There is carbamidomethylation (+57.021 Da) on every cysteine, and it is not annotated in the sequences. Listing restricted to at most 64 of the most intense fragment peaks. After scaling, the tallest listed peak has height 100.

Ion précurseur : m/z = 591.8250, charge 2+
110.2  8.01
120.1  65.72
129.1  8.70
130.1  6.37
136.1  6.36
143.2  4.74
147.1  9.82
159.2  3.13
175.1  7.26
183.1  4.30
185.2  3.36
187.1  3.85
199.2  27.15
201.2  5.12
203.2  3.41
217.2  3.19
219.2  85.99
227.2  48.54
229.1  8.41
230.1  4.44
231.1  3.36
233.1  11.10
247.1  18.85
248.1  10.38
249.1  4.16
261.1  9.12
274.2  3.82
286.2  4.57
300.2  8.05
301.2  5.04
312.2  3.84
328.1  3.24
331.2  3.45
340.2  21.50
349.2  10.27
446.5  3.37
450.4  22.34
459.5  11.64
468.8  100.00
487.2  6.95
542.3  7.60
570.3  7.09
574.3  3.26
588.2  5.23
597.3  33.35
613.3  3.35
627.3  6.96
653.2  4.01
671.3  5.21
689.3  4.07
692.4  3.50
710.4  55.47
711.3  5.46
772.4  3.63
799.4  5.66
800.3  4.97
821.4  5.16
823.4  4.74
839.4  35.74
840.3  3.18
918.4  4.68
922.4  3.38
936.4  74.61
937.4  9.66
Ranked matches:
- VFPEIFTTTK (near certain)
Modifications: none; Elemental formula: C57H87N11O16; Theoretical neutral mass: 1181.6332 Da; Error: +1.9 ppm; Explained intensity: 65%; Bond coverage: 9 of 9; Protein: Putative virion structural protein 21 (SPN3US_0203, G5DEU6); Residues: 271-280; Order not shown by the fragments: none
Peak labels: 120.1 -> imm(F); 129.1 -> y1-H2O; 147.1 -> y1; 219.2 -> a2; 229.1 -> b2-H2O; 247.1 -> b2; 248.1 -> y2; 331.2 -> y3-H2O; 349.2 -> y3; 450.4 -> y4; 468.8 -> y8²⁺; 542.3 -> y9²⁺; 597.3 -> y5; 692.4 -> y6-H2O; 710.4 -> y6; 711.3 -> y6+i; 821.4 -> y7-H2O; 839.4 -> y7; 840.3 -> y7+i; 936.4 -> y8; 937.4 -> y8+i

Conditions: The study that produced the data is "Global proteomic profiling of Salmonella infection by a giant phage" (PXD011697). Source species: Salmonella phage SPN3US. Experimental condition: material: cells; medium: M9CA medium with glucose. The digestion used trypsin. MS/MS acquired on Orbitrap Fusion Lumos. Expect fragment mass errors of up to 0.5 m/z.